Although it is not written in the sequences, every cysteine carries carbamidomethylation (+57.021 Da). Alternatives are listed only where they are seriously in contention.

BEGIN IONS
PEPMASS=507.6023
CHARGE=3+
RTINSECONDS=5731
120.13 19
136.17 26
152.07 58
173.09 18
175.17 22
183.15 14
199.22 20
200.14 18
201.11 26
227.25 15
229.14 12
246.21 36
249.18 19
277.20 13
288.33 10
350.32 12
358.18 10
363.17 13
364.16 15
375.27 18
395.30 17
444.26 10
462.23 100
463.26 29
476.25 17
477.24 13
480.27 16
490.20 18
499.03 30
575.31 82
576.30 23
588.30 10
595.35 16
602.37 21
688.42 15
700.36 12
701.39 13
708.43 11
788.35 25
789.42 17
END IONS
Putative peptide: AQYLIDQ[Deamidated]LLSEAR [0.65] or AQ[Deamidated]YLIDQLLSEAR [0.25]
Fragment annotation for the leading candidate:
- 462.23: y_4
- 575.31: y_5
- 246.21: y_2
- 463.26: y_4 iso1
- 136.17: immonium Y
- 576.30: y_5 iso1
- 175.17: y_1
- 375.27: y_3
- 476.25: b_4
- 688.42: y_6
- 183.15: b_2-NH3
- 363.17: b_3
- 229.14: y_2-NH3
- 288.33: y_5^2+
- 444.26: y_4-H2O
- 358.18: y_3-NH3

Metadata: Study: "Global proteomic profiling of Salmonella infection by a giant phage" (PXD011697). Sample source (organism): Salmonella phage SPN3US. The digest was prepared with trypsin. Which instrument? Orbitrap Fusion Lumos. Fragment tolerance: 0.5 m/z.